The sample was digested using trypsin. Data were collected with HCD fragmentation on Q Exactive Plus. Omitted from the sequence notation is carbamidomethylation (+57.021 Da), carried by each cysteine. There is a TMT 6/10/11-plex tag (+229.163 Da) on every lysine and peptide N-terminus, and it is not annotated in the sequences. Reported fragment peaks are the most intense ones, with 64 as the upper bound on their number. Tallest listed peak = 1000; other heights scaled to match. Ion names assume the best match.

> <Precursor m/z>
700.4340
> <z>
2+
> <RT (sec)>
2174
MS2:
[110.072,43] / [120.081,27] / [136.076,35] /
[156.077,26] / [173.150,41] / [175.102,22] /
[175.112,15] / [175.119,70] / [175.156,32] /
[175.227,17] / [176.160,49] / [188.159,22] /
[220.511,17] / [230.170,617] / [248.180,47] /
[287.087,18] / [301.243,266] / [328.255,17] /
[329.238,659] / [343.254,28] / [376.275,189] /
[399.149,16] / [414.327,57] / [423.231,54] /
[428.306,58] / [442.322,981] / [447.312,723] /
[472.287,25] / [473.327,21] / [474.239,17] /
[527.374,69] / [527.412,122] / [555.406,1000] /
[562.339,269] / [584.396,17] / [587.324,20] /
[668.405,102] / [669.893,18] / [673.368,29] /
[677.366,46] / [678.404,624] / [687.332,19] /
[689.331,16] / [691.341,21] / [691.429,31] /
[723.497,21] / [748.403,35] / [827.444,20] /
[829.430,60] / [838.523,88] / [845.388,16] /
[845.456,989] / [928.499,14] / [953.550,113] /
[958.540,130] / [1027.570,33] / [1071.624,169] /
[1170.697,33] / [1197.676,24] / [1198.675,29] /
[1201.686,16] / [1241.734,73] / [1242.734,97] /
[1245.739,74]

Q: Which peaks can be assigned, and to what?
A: y1 at 376.275, y2 at 447.312, y3 at 562.339, y4 at 677.366, y5 at 748.403, y6 at 845.456, y6^2 at 423.231, y7 at 958.540, y8 at 1071.624, b1 at 329.238, b2 at 442.322, b3 at 555.406, b5 at 723.497, b6 at 838.523, b7 at 953.550, y6-18 at 827.444, a1 at 301.243, a2 at 414.327, a3 at 527.412, parent-18^2 at 691.429, internal PADN(+0.98) at 399.149, tag ion at 230.170

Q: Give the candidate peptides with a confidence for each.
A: VLIPADN(+0.98)AK 0.99

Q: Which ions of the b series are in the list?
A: b1, b2, b3, b5, b6 and b7.